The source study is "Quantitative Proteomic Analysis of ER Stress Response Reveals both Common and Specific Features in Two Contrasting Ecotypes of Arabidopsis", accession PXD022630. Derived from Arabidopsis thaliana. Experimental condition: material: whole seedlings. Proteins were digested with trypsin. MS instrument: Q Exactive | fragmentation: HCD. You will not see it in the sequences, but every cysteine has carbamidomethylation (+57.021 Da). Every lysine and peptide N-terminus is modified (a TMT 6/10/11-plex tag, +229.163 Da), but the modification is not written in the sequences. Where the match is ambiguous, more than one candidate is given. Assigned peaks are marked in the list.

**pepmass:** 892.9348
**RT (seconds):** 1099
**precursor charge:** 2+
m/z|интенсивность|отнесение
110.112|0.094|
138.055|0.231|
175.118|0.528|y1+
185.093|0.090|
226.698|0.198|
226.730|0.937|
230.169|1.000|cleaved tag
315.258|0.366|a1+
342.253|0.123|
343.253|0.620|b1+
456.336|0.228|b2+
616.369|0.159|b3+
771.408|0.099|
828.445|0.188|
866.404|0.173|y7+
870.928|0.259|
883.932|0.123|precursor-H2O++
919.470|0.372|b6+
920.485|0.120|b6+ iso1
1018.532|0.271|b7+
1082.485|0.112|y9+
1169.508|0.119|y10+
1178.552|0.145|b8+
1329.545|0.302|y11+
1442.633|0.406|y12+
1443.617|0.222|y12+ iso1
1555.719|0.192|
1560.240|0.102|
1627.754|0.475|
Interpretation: LLCSSEVCTTTER
Confidence: 99%
Mods: only the fixed ones; Error: -5.4 ppm; Backbone bonds with an ion: 8 of 12; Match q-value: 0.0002; Protein: Endoplasmic reticulum transmembrane protein (At3g17780, A0A384KZX1); Organism: Arabidopsis thaliana